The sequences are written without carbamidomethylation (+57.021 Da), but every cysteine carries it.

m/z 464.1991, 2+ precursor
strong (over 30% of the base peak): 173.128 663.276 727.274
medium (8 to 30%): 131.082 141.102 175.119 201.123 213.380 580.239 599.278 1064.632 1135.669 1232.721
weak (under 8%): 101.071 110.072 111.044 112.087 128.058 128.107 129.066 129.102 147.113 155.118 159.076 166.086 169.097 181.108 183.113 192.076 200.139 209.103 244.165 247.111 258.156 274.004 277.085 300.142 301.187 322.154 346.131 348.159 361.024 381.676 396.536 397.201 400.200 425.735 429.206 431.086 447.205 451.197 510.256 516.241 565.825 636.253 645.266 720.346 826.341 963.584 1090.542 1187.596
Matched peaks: 175.119 y1 +R; 322.154 y2 +M(+15.99); 451.197 y3 +E; 580.239 y4 +E; 727.274 y5 +M(+15.99); 826.341 y6 +V; 201.123 b2 +TV; 348.159 b3 +M(+15.99); 258.156 y2-CH4SO; 516.241 y4-CH4SO; 663.276 y5-CH4SO; 183.113 b2-H2O; 173.128 a2; 112.087 imm R-NH3
Assignment: TVM(+15.99)EEM(+15.99)R
Probability: 0.99
Formula: C35H62N10O15S2 | Intensity explained: 54% | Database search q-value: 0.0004 | Measured neutral mass: 926.384 Da | Order not fixed by the main ion series: none

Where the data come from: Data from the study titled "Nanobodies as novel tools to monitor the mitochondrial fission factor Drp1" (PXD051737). This one is from Homo sapiens. Experimental condition: strain: U2OS; material: cell lysate pull-down (bound fraction); extract: nanotrap immunoprecipitation. The protease used was trypsin. The spectra were recorded on Q Exactive HF. The peak lists were processed by MaxQuant, which moves fragments of known charge to their 1+ m/z.